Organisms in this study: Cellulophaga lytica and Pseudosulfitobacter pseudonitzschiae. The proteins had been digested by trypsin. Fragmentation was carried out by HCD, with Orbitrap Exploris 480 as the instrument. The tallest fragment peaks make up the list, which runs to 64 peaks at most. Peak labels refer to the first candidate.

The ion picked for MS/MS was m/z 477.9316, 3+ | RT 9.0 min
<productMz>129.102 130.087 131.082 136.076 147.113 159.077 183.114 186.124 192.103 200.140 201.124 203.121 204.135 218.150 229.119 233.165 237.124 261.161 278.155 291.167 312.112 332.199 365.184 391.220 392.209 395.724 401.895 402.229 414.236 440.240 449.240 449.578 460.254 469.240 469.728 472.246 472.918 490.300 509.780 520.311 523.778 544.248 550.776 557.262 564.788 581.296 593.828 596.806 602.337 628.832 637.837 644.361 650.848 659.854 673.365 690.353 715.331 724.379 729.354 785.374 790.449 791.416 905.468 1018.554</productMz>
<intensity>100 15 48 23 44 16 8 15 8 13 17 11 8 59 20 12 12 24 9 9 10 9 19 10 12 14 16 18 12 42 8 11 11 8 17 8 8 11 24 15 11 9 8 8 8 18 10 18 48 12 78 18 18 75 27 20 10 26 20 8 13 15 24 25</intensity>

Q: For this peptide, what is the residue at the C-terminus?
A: Lysine, written K.

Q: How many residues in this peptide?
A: Length: 14 residues.

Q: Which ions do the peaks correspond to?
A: 147.11 [y1] | 204.14 [y2] | 291.17 [y3] | 392.21 [y4] | 520.31 [y5] | 790.45 [y8] | 395.72 [y8++] | 905.47 [y9] | 1018.55 [y10] | 509.78 [y10++] | 602.34 [y12++] | 401.90 [y12+++] | 659.85 [y13++] | 440.24 [y13+++] | 229.12 [b2] | 414.24 [b4] | 129.10 [y1-H2O] | 130.09 [y1-NH3] | 186.12 [y2-H2O] | 593.83 [y12-NH3++] | 650.85 [y13-H2O++] | 201.12 [a2] | 402.23 [y12+++ M+1]

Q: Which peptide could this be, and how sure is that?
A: IDGKLDGNVKTSGK
Assignment confidence: 99%
Could also be: n/a